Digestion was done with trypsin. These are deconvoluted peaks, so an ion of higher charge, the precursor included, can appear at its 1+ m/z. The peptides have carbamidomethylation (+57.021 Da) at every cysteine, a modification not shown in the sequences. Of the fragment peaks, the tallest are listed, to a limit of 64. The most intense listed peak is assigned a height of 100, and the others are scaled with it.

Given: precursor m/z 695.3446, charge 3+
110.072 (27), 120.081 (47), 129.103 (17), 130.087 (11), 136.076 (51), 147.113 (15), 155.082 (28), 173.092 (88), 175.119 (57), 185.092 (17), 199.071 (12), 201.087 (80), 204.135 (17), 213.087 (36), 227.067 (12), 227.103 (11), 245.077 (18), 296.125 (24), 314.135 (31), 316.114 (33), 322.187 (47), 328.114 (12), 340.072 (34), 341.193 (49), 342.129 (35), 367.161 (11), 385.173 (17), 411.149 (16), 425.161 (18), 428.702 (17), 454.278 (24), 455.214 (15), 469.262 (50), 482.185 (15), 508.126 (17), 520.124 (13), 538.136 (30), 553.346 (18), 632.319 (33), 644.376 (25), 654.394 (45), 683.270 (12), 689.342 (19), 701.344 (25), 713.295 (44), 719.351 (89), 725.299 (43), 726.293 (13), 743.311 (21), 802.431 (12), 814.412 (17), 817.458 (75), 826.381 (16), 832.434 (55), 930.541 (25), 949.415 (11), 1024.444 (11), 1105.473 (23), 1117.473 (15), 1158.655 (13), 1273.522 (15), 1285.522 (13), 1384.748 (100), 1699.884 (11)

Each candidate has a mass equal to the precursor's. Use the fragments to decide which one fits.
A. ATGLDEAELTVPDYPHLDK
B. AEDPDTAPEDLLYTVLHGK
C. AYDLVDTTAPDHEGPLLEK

B fits best. Matched b and y ions per candidate: 2 for A, 12 for B and 1 for C.

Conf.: near certain
Interpreted peaks: y12 = 1384.748 | a2 = 173.092 | b2 = 201.087 | y7 = 817.458 | Imm-Y = 136.076 | y3 = 341.193 | y6 = 654.394 | internal EDP = 342.129 | b3 = 316.114 | internal PDT = 314.135 | Imm-H = 110.072 | y8 = 930.541 | y4 = 454.278 | internal PDT-H2O = 296.125 | precursor-H2O+++ = 689.342 | y5 = 553.346 | y2 = 204.135 | internal PDTA = 385.173 | y1-H2O = 129.103 | y1 = 147.113 | internal PEDL = 455.214 | y10 = 1158.655 | internal DPD = 328.114 | y1-NH3 = 130.087